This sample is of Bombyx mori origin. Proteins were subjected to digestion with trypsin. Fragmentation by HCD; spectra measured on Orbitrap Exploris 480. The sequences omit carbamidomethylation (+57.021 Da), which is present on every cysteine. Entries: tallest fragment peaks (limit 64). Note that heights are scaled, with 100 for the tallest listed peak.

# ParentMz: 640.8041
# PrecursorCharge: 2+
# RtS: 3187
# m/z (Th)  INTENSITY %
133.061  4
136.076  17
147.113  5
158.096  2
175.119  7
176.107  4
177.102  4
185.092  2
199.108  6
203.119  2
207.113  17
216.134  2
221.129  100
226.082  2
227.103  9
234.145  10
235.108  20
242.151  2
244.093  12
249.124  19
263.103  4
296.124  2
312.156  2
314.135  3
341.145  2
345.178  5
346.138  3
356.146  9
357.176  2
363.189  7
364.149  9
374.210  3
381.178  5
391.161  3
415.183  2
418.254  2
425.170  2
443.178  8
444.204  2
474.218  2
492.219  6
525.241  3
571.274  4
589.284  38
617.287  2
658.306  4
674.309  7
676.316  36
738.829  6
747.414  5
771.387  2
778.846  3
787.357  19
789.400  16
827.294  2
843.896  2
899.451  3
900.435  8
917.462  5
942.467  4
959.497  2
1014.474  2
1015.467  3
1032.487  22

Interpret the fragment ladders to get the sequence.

Converting the precursor at m/z 640.8041 (2+) to neutral mass gives 1279.594 Da.

y-ion series, C-terminus onward, starting at 19.018 (water plus a proton):
y1 147.113: +128.095 = K
y2 234.145: +87.032 = S
y3 363.189: +129.044 = E
y5 589.284: +226.095 = a gap, perhaps E + P
y6 676.316: +87.032 = S
y7 789.400: +113.084 = L/I
y8 917.462: +128.062 = Q
y9 1032.487: +115.025 = D
From the end of the y ladder to the whole peptide (MH+): 248.11 = a gap, perhaps F + T

Beginning at a proton (1.007), read the b ions from the N-terminus:
b2 249.124: +248.117 = a gap, perhaps F + T
b3 364.149: +115.025 = D

The steps fix [248.117]DQLS[226.095]ESK, where a mass stands for residues that they leave open. L stands for leucine or isoleucine, which have the same mass.

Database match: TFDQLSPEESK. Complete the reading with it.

The gap of 248.117 is TF, calculated 248.116.
The gap of 226.095 is PE, calculated 226.095.
Whole peptide: calculated 1279.593 Da, measured 1279.594.

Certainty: 99%
Peak annotations:
y(1): 147.113
int(SP): 185.092
int(PE-CO): 199.108
y(2)-H2O: 216.134
a(2): 221.129
int(PE): 227.103
y(2): 234.145
int(FD-CO): 235.108
int(QL): 242.151
int(DQ): 244.093
b(2): 249.124
int(FD): 263.103
int(SPE-H2O): 296.124
int(SPE): 314.135
y(3)-H2O: 345.178
b(3)-H2O: 346.138
int(PEE): 356.146
int(DQL): 357.176
y(3): 363.189
b(3): 364.149
int(FDQ): 391.161
int(SPEE): 443.178
y(4)-H2O: 474.218
y(5)-H2O: 571.274
y(5): 589.284
y(6)-H2O: 658.306
b(6)-H2O: 674.309
y(6): 676.316
y(7)-H2O: 771.387
y(7): 789.400
y(8)-H2O: 899.451
y(8)-NH3: 900.435
y(8): 917.462
y(9)-H2O: 1014.474
y(9)-NH3: 1015.467
y(9): 1032.487